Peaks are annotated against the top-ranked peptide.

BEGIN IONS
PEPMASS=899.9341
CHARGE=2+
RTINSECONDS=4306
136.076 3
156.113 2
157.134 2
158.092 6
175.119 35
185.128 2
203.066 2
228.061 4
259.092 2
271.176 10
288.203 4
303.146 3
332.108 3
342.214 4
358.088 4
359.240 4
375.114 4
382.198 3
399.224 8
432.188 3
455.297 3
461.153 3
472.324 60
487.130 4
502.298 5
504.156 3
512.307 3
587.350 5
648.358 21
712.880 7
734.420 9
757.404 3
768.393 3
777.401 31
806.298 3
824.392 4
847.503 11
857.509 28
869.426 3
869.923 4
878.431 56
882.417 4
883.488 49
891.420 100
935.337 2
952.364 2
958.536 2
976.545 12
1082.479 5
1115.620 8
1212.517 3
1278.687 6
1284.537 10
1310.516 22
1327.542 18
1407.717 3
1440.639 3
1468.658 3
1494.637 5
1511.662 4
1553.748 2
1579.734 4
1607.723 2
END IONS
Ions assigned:
mz,ion
175.119,y1
288.203,y2
359.240,y3
472.324,y4
587.350,y5
734.420,y6
847.503,y7
976.545,y8
648.358,y10^2+
712.880,y11^2+
777.401,y12^2+
375.114,b3
504.156,b4
952.364,b7
1212.517,b9
1327.542,b10
1440.639,b11
1511.662,b12
158.092,y1-17
271.176,y2-17
342.214,y3-17
455.297,y4-17
958.536,y8-18
1115.620,y9-17
1278.687,y10-17
1407.717,y11-17
768.393,y12-18^2+
228.061,b2-18
806.298,b6-17
935.337,b7-17
1310.516,b10-17
1494.637,b12-17
1607.723,b13-17
891.420,parent-17^2+
157.134,internal-LA-28
185.128,internal-LA
259.092,internal-EE
136.076,imm Y
What it could be:
* (+43.01)-SDEEYRELFDLALR (confidence 0.99)
Mass error: +0.2 ppm | Matched intensity: 66% | Bonds covered: 11 of 13 | Organism: Homo sapiens | Order not fixed by the main ion series: S1-D2, Y5-R6

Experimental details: Sampled organism(s): Homo sapiens. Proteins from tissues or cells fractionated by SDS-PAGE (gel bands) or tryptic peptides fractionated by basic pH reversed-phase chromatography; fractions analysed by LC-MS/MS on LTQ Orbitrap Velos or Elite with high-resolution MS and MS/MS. Sample conditions: clinical group: histologically normal; time: adult; material: CD4+ T cells; extract: basic reversed-phase peptide fractionation; method: basic reversed-phase fractionation, LTQ Orbitrap Elite; fraction: 09. The proteins had been digested by trypsin. Fragmentation mode: HCD.